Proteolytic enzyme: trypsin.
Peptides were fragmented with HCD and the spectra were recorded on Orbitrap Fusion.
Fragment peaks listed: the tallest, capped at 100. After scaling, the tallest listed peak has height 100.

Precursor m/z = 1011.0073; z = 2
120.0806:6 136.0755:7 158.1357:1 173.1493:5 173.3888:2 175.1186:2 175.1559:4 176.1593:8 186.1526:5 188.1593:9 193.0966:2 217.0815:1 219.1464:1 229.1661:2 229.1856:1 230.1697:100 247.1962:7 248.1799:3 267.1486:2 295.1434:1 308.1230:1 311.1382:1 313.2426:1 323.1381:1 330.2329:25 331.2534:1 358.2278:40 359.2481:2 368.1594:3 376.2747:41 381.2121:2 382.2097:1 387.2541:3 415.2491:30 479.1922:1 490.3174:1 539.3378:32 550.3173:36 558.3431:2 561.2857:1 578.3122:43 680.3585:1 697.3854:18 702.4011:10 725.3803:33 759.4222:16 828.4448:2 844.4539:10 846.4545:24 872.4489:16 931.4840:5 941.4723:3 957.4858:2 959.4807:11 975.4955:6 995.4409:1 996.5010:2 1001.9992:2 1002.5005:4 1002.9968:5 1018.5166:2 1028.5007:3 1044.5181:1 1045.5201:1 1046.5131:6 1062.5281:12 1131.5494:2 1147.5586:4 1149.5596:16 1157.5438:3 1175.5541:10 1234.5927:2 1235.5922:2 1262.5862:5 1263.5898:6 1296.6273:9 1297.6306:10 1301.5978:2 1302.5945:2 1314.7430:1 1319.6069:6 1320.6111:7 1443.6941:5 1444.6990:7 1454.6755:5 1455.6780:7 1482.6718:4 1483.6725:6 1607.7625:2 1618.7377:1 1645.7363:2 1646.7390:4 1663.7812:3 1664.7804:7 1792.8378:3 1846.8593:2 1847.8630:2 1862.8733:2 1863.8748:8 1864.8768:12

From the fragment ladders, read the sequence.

The precursor at m/z 1011.0073 with charge 2+ has a neutral mass of 2020.000 Da.

y series, read from the C-terminus, starting from water plus a proton (19.018):
y1 376.2747: +357.2569 = K(+229.16)
y2 539.3378: +163.0631 = Y
y3 702.4011: +163.0633 = Y
y4 759.4222: +57.0211 = G
y5 846.4545: +87.0323 = S
y6 975.4955: +129.0410 = E
y7 1062.5281: +87.0326 = S
y8 1149.5596: +87.0315 = S
y9 1296.6273: +147.0677 = F
y10 1443.6941: +147.0668 = F
y12 1663.7812: +220.0871 = a gap that could be G + Y
Going from the last y ion to the whole peptide (MH+): 357.23 = Q with the terminal +229.16

Reading from the N-terminal end, the b series starts at a proton (1.007):
b1 358.2278: +357.2205 = Q with the terminal +229.16
b2 415.2491: +57.0213 = G
b3 578.3122: +163.0631 = Y
b4 725.3803: +147.0681 = F
b5 872.4489: +147.0686 = F
b6 959.4807: +87.0318 = S
b7 1046.5131: +87.0324 = S
b8 1175.5541: +129.0410 = E
b9 1262.5862: +87.0321 = S
b10 1319.6069: +57.0207 = G
b11 1482.6718: +163.0649 = Y
b12 1645.7363: +163.0645 = Y
Last b ion to whole peptide (MH+, less water): 357.26 = K(+229.16)

The matching peptide is [TMT6plex]-QGYFFSSESGYYK[TMT6plex]; 2019.998 Da is its calculated mass.

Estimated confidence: 99%
Peaks accounted for: {"y1": 376.2747, "y2": 539.3378, "y3": 702.4011, "y4": 759.4222, "y5": 846.4545, "y6": 975.4955, "y7": 1062.5281, "y8": 1149.5596, "y9": 1296.6273, "y10": 1443.6941, "y12": 1663.7812, "b1": 358.2278, "b2": 415.2491, "b3": 578.3122, "b4": 725.3803, "b5": 872.4489, "b6": 959.4807, "b7": 1046.5131, "b8": 1175.5541, "b9": 1262.5862, "b10": 1319.6069, "b11": 1482.6718, "b12": 1645.7363, "y1-NH3": 359.2481, "y5-H2O": 828.4448, "y6-H2O": 957.4858, "y7-H2O": 1044.5181, "y8-H2O": 1131.5494, "b3-NH3": 561.2857, "b6-H2O": 941.4723, "b7-H2O": 1028.5007, "b8-H2O": 1157.5438, "b10-H2O": 1301.5978, "a1": 330.2329, "a2": 387.2541, "a3": 550.3173, "a4": 697.3854, "a5": 844.4539, "a6": 931.4840, "a7": 1018.5166, "a8": 1147.5586, "a9": 1234.5927, "a11": 1454.6755, "precursor-H2O++": 1001.9992, "int(SE)": 217.0815, "int(FF-CO)": 267.1486, "int(FF)": 295.1434, "int(SGY)": 308.1230, "int(YF)": 311.1382, "int(GYF)": 368.1594, "Imm-F": 120.0806, "Imm-Y": 136.0755, "intact tag": 230.1697, "y7-H2O M+1": 1045.5201, "a9 M+1": 1235.5922, "b9 M+1": 1263.5898, "y9 M+1": 1297.6306, "b10-H2O M+1": 1302.5945, "b10 M+1": 1320.6111, "y10 M+1": 1444.6990, "a11 M+1": 1455.6780, "b11 M+1": 1483.6725}